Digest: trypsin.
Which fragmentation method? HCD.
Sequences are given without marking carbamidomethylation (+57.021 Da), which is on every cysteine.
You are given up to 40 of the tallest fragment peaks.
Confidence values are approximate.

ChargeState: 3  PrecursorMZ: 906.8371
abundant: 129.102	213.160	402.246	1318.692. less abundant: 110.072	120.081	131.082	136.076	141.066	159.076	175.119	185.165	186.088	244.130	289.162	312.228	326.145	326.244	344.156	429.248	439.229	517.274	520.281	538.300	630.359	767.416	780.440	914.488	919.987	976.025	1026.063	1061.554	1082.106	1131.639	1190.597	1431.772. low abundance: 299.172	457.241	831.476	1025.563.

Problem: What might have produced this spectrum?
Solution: GTGGALVLVLYDKIKEFFHIDIGGR
Confidence: high
Runners-up: nothing close

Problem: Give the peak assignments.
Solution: [(175.119, "y1 +R"), (289.162, "y3 +GG"), (402.246, "y4 +I"), (517.274, "y5 +D"), (630.359, "y6 +I"), (767.416, "y7 +H"), (914.488, "y8 +F"), (1061.554, "y9 +F"), (1190.597, "y10 +E"), (1318.692, "y11 +K"), (1431.772, "y12 +I"), (780.440, "y13^2 +K"), (976.025, "y16^2 +LYD"), (1025.563, "y17^2 +V"), (1082.106, "y18^2 +L"), (1131.639, "y19^2 +V"), (159.076, "b2 +GT"), (344.156, "b5 +GGA"), (457.241, "b6 +L"), (141.066, "b2-H2O"), (326.145, "b5-H2O"), (439.229, "b6-H2O"), (538.300, "b7-H2O"), (131.082, "a2"), (429.248, "a6"), (185.165, "internal-LV-CO"), (186.088, "internal-GGA"), (213.160, "internal-LV"), (244.130, "internal-DK"), (299.172, "internal-GGAL"), (312.228, "internal-VLV"), (326.244, "internal-LVL"), (520.281, "internal-LYDK"), (110.072, "H immonium"), (120.081, "F immonium"), (136.076, "Y immonium"), (1026.063, "y17^2 iso1")]